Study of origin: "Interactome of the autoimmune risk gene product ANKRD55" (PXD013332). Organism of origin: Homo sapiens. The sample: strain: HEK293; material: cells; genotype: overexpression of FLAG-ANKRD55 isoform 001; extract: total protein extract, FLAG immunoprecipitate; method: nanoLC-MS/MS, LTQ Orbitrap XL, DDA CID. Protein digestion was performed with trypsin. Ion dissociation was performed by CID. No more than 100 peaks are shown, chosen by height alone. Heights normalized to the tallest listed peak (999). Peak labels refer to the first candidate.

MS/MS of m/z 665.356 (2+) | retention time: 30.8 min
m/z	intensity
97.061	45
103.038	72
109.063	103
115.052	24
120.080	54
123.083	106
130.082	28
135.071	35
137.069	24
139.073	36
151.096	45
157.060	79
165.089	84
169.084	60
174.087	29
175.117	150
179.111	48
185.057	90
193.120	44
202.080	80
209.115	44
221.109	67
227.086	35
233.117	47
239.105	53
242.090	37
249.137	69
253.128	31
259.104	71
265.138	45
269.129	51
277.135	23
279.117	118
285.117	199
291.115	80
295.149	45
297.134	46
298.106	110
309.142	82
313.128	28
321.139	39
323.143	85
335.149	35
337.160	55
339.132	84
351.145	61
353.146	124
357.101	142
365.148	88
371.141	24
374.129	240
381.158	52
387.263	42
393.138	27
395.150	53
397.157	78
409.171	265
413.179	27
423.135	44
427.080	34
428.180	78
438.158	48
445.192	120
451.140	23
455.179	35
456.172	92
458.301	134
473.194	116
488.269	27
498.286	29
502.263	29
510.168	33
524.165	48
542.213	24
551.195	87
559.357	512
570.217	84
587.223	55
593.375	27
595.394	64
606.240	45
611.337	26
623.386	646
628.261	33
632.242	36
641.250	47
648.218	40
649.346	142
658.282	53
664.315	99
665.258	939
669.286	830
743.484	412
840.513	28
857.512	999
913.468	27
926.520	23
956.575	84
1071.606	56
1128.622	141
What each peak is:
ion	m/z
y1+	175.117
y3+	387.263
y4+	458.301
y5+	559.357
y7+	743.484
y8+	857.512
y9+	956.575
y10+	1071.606
y11+	1128.622
b2+	202.080
b3+	259.104
b4+	374.129
b5+	473.194
b7+	658.282
b2-NH3+	185.057
b4-NH3+	357.101
b5-H2O+	455.179
b5-NH3+	456.172
b6-NH3+	570.217
b7-NH3+	641.250
a2+	174.087
Plausible peptides:
#1 SNGDVNALTAVIR, almost certain, 99%
Elemental formula: C55H96N18O20 | Calculated monoisotopic mass: 1328.7048 Da | Protein match: Ankyrin repeat domain-containing protein 55 (ANKRD55, Q3KP44) | Organism: Homo sapiens | Precursor neutral mass: 1328.697 Da | Termini: one end was not made by the enzyme